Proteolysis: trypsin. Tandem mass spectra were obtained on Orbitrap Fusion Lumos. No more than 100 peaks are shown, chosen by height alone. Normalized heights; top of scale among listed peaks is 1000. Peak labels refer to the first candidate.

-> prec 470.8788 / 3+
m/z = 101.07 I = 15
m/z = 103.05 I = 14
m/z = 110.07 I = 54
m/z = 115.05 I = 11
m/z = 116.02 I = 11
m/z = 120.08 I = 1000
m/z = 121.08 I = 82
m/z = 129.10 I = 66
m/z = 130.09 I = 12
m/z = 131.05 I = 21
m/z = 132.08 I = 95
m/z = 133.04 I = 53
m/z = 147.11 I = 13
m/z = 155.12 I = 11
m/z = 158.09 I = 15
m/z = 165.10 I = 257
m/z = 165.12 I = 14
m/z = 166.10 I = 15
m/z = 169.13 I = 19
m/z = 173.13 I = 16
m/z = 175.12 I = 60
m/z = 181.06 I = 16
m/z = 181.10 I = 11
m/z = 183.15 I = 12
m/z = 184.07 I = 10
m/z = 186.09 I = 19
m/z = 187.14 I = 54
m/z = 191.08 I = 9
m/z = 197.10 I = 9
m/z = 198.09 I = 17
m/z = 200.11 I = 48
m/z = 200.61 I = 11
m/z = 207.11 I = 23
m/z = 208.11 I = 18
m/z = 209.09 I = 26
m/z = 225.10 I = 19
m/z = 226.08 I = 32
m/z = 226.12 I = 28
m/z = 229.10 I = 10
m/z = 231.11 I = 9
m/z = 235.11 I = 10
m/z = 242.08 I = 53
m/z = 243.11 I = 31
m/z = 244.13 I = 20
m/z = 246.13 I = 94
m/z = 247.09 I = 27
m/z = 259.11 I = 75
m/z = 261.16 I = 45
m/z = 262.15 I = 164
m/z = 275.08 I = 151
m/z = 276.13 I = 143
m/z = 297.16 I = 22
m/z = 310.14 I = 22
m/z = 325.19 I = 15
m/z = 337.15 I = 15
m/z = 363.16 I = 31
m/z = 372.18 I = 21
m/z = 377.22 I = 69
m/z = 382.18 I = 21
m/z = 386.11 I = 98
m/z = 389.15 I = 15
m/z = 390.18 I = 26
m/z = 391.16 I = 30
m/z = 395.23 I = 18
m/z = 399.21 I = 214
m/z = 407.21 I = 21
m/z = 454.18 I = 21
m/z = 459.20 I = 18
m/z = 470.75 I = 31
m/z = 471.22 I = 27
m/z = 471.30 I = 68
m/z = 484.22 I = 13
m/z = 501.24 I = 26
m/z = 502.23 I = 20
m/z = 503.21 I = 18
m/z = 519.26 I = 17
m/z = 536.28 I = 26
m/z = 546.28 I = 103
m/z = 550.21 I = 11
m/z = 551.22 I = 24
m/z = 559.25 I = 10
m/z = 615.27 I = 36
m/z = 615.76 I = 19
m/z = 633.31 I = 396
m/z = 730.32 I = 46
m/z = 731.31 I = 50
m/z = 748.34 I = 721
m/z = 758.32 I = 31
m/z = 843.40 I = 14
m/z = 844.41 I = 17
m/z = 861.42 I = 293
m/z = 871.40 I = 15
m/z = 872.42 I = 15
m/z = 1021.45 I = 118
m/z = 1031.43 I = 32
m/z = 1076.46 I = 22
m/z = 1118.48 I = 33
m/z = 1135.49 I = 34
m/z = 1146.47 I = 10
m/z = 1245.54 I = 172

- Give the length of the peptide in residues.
  11 residues in total.

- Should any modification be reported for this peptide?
  Reportable modification: yes; carbamidomethylation on C4.

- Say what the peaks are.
  175.12	y1 +R
262.15	y2 +S
399.21	y3 +H
200.11	y3²⁺
546.28	y4 +F
633.31	y5 +S
748.34	y6 +D
861.42	y7 +I
1021.45	y8 +C[+57.0215]
1135.49	y9 +N
276.13	b2 +FQ
390.18	b3 +N
158.09	y1-NH3
382.18	y3-NH3
730.32	y6-H2O
731.31	y6-NH3
843.40	y7-H2O
502.23	y8-H2O²⁺
1118.48	y9-NH3
559.25	y9-H2O²⁺
1245.54	y10-H2O
259.11	b2-NH3
197.10	internal HS-CO
207.11	internal SF-CO
225.10	internal HS
235.11	internal SF
243.11	internal QN
247.09	internal NC[+57.0215]-CO
275.08	internal NC[+57.0215]
389.15	internal C[+57.0215]ID
459.20	internal SFHS
101.07	imm Q
110.07	imm H
120.08	imm F
133.04	imm C(cam)
121.08	imm F+i
200.61	y3²⁺+i

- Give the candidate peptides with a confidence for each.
  FQNC[+57.0215]IDSFHSR (99%)

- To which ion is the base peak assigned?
  The peak at m/z 120.08 is the ion imm F, which here means the immonium ion of phenylalanine.

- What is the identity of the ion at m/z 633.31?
  The peak at m/z 633.31 comes from y5, that is, the last 5 residues (SFHSR), charge 1+.

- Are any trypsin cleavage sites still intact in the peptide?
  None present.

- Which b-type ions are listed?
  b2 and b3.